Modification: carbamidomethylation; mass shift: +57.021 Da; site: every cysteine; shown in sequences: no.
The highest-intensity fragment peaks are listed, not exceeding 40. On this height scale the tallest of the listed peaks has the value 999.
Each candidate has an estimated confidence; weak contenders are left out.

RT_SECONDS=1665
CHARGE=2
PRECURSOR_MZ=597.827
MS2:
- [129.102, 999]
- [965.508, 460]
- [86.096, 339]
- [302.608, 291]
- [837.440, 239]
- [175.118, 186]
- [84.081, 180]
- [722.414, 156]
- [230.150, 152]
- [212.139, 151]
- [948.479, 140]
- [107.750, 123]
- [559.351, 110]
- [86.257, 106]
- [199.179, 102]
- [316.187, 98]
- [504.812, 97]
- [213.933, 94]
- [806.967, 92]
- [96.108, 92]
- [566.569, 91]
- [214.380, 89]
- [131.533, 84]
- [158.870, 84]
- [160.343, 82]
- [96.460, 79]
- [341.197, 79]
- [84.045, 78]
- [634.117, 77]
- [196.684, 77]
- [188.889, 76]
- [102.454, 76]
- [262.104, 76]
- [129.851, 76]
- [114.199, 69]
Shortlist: {"TKQDYASILR": "near certain, 99%"}
Mods: none; Calculated mass: 1193.6404 Da; Intensity explained: 41%; Bonds covered: 5 of 9; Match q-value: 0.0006; Protein match: Elongation factor 1-gamma (ASPBRDRAFT_132450, A0A1L9UBW1); Position in protein: 91-100; Observed mass: 1193.639 Da; Order not fixed by the main ion series: T1-K2, A6-L9
Fragment annotation: 84.05 -> imm(Q-NH3), 84.08 -> imm(K-NH3), 86.10 -> imm(L/I), 175.12 -> y1, 212.14 -> b2-H2O, 230.15 -> b2, 559.35 -> y5, 722.41 -> y6, 837.44 -> y7, 948.48 -> y8-NH3, 965.51 -> y8

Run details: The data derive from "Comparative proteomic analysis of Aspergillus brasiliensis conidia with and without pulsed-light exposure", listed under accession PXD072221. Biological source: Aspergillus brasiliensis CBS 101740. Recorded for this sample: strain: CBS 101740; material: conidia; treatment: untreated control; dose: 0 J/cm2. enzyme=trypsin. The experiment used Q Exactive HF as its mass spectrometer.